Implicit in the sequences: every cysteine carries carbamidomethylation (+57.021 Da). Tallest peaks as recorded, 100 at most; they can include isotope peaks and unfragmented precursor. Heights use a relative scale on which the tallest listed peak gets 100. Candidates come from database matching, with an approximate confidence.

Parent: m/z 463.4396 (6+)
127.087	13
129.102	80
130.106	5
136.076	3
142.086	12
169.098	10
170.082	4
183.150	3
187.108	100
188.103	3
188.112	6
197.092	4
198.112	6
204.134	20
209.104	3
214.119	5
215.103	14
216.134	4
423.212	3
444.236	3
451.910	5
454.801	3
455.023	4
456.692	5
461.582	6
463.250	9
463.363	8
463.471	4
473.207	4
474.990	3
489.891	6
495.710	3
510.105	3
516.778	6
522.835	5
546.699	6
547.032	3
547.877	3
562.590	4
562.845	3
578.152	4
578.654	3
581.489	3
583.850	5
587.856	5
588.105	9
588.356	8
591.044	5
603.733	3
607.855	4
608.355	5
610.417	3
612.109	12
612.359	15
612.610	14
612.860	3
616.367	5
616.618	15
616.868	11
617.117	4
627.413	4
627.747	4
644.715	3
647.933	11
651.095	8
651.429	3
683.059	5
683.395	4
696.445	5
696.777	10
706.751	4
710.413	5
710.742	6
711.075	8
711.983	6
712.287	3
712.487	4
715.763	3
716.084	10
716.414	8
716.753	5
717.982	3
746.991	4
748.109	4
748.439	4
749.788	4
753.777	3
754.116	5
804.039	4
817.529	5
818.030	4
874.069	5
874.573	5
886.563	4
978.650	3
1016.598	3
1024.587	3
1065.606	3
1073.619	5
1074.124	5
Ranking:
1. DVVNTCHAAGISKKTVKLRPIAVIKG [0.90]
Chemical formula: C122H215N37O34S | Theoretical neutral mass: 2774.5953 Da | Precursor error: -0.5 ppm | Bond coverage: 8 of 25 | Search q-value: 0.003 | Taxon: Trichoplusia ni | Measured neutral mass: 2774.594 Da
Fragment assignments: 187.108 is a2 | 188.112 is a2 iso1 | 197.092 is b2-H2O | 204.134 is y2 | 215.103 is b2 | 474.990 is y13^3+ | 546.699 is y15^3+ | 547.032 is y15^3+ iso1 | 547.877 is y10^2+ | 647.933 is y12^2+ | 696.445 is y20^3+ | 696.777 is y20^3+ iso1 | 711.983 is y13^2+ | 712.487 is y13^2+ iso1 | 749.788 is y21^3+

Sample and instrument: Origin (species): Trichoplusia ni. Conditions of this sample: strain: High Five cells; material: purified recombinant human UBR4/KCMF1/CALM1 complex with copurified insect proteins; extract: HisTrap affinity and size-exclusion purification. Cleaved with Asp-N. The spectra come from Orbitrap Exploris 480, and fragmentation was by HCD.